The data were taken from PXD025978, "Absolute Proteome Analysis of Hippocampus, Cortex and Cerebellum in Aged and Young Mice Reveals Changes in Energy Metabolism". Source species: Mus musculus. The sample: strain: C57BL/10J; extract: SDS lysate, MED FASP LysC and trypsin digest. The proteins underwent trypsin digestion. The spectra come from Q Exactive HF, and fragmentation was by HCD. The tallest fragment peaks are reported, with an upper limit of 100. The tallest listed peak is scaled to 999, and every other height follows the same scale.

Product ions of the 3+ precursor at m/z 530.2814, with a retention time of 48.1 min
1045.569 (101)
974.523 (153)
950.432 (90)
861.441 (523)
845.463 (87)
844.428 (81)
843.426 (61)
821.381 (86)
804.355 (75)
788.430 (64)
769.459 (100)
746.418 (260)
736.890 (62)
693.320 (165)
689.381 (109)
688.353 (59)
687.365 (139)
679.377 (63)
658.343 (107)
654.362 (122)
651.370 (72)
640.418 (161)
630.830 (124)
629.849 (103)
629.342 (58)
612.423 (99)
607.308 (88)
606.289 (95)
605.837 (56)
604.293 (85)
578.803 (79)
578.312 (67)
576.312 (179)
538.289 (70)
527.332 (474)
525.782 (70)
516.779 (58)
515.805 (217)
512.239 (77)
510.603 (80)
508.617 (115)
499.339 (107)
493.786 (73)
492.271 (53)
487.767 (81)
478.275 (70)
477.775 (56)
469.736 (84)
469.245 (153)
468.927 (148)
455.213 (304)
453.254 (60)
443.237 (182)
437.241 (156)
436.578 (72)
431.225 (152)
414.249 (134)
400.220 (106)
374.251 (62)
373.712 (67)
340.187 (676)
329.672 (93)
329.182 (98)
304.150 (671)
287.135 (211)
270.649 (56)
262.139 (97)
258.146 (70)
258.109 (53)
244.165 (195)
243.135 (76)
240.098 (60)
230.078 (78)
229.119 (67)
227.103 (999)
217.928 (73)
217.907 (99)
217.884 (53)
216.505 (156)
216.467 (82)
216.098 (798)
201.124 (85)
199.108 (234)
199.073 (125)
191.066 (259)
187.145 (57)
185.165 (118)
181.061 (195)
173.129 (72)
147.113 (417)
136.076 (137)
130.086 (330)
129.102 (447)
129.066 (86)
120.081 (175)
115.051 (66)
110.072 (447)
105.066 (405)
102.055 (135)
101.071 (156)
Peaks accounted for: immonium Q 101.071 | y1-H2O+ 129.102 | y1-NH3+ 130.086 | y1+ 147.113 | b2-NH3+ 199.073 | y2-NH3+ 201.124 | b2+ 216.098 | internal-GLS 258.146 | internal-SQA 287.135 | b3+ 329.182 | y7++ 373.712 | y3+ 374.251 | internal-LSQA 400.220 | y8++ 431.225 | y9++ 487.767 | y5+ 576.312 | y11-H2O++ 578.312 | y11-NH3++ 578.803 | y12++ 630.830 | y13++ 687.365 | y7+ 746.418 | b8+ 843.426 | y8+ 861.441 | y9+ 974.523 | y10+ 1045.569
Assignment: SQLSQALN[Deamidated]GLSDRAK
P(correct): 0.99
Chemical formula: C65H113N21O25 | Intensity explained: 31% | Bond coverage: 9 of 14 | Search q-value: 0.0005 | Protein: E3 ubiquitin-protein ligase TRIM9 (Trim9, Q8C7M3) | Location: 275-289 | Precursor neutral mass: 1587.822 Da